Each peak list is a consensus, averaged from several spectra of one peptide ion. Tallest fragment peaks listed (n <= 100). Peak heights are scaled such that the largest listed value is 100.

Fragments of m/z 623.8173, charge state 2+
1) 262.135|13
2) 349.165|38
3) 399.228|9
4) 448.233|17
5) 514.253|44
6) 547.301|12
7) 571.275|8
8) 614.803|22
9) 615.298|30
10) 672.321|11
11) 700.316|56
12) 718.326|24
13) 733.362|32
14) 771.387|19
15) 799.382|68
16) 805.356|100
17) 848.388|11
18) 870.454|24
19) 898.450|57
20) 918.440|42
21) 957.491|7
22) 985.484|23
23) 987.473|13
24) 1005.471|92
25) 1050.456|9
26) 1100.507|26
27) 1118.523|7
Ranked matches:
1) RLEN[+0.9840]GEVVSDK | confident
Modifications: deamidation on N4
Monoisotopic mass: 1245.6201 Da
Share of listed intensity explained: 65%
Cleavages seen: 8 of 10
Residues whose order the peaks leave open: R1-E3
Annotated peaks: 262.135 is y2+, 349.165 is y3+, 399.228 is b3+, 448.233 is y4+, 514.253 is b4+, 547.301 is y5+, 571.275 is b5+, 614.803 is p-H2O++, 615.298 is p-NH3++, 672.321 is a6+, 700.316 is b6+, 733.362 is y7+, 771.387 is a7+, 799.382 is b7+, 848.388 is y8+, 870.454 is a8+, 898.450 is b8+, 957.491 is a9+, 985.484 is b9+, 1100.507 is b10+

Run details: The sample was taken from Zea mays. Precursor fragmentation: CID.